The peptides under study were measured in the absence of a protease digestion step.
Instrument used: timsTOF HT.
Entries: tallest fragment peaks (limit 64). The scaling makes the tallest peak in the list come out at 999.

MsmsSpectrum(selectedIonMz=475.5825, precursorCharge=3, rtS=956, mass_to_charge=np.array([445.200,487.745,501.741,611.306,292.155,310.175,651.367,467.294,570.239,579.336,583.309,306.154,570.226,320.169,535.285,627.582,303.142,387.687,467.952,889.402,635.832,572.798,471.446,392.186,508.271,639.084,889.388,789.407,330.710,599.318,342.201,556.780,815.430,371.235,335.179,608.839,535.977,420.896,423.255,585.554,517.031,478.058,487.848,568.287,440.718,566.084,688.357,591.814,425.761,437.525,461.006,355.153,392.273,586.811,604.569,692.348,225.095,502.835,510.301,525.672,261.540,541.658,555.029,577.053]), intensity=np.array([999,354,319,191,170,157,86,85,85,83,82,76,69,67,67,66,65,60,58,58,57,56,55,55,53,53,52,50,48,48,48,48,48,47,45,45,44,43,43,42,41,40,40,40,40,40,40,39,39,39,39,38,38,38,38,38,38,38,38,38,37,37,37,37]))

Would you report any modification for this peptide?
No modification to report.

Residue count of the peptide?
The peptide has 11 residues.

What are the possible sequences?
YRPGHYDILYK
Assignment confidence: very strong, 99%

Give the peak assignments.
310.175: y2; 423.255: y3; 651.367: y5; 320.169: b2; 611.306: b5; 306.154: b5^2+; 387.687: b6^2+; 889.388: b7; 445.200: b7^2+; 501.741: b8^2+; 303.142: b2-NH3; 583.309: a5; 342.201: internal DIL; 570.226: internal PGHYD

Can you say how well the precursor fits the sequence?
The m/z should be 475.5822 in theory, so the error is +0.6 ppm.

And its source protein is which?
Ubiquitin thioesterase OTUB1 (Otub1, Q7TQI3), residues 261 to 271.